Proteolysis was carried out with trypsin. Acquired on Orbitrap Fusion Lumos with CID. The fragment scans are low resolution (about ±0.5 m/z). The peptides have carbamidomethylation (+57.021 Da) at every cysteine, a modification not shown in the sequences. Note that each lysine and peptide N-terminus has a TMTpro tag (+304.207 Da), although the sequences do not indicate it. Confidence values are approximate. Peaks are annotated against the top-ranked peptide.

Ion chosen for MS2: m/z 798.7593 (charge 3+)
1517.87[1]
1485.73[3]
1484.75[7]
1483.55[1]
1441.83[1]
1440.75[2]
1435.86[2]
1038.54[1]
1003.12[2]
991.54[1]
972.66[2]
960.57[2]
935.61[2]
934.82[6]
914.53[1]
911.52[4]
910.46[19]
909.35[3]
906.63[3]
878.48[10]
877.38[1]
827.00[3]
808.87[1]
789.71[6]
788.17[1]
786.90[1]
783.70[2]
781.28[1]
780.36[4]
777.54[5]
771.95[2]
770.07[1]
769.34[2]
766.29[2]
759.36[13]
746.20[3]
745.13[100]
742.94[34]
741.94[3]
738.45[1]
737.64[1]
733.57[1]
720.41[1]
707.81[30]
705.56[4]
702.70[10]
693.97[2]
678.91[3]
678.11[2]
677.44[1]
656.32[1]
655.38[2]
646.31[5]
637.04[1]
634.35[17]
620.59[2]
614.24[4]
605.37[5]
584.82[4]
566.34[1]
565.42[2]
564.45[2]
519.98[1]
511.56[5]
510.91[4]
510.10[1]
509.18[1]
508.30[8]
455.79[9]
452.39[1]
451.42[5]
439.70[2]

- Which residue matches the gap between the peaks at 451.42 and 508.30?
  Here the gap is 56.88, a match for glycine (G) with its residue mass of 57.02.

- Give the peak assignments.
  451.42: y1 +K
508.30: y2 +G
655.38: y3 +F
910.46: y6 +PAS
455.79: y6++
634.35: y10++
780.36: b5
614.24: b9++
678.91: b10++ +E
707.81: b11++ +G
1484.75: b12 +A
742.94: b12++
827.00: b14++ +PA
605.37: b9-H2O++
452.39: y1 isotope
656.32: y3 isotope
781.28: b5 isotope
911.52: y6 isotope
1485.73: b12 isotope

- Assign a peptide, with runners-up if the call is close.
  GFSAISCTVEGAPASFGK - secure